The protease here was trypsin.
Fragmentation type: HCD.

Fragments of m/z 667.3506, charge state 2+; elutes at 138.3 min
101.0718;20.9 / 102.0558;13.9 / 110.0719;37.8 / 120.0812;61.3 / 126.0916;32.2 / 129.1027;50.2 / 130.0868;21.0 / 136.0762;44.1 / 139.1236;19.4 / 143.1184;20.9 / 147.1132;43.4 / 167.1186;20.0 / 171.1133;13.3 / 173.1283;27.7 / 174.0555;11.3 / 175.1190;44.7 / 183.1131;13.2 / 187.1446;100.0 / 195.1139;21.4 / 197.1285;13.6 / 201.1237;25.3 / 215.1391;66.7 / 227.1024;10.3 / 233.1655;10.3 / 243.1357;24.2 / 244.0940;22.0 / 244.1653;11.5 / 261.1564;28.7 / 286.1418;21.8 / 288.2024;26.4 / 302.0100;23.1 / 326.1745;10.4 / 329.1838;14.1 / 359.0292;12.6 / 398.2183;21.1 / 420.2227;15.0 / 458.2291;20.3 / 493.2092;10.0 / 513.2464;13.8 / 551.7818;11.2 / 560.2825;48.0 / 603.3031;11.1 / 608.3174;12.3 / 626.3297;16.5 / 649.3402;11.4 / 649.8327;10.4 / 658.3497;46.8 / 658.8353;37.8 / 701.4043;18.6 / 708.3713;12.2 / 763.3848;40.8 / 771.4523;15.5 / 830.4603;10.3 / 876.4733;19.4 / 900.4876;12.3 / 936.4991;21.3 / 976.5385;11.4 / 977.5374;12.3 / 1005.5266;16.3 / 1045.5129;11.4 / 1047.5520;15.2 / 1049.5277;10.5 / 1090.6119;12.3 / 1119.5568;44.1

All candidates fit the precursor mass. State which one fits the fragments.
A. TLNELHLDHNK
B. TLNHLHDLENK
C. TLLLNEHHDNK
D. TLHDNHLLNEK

Candidate A: TLNELHLDHNK.

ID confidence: 0.99
Fragment matches: y1 at 147.11; y2 at 261.16; y3 at 398.22; y4 at 513.25; y5 at 626.33; y6 at 763.38; y7 at 876.47; y8 at 1005.53; y9 at 1119.56; y9^2 at 560.28; b2 at 215.14; b3 at 329.18; b4 at 458.23; b6 at 708.37; b8 at 936.50; y1-H2O at 129.10; y1-NH3 at 130.09; y5-H2O at 608.32; b2-H2O at 197.13; a2 at 187.14; prec-H2O^2 at 658.35; prec-NH3^2 at 658.84; internal-EL at 243.14; internal-NE at 244.09; Imm-E at 102.06; Imm-H at 110.07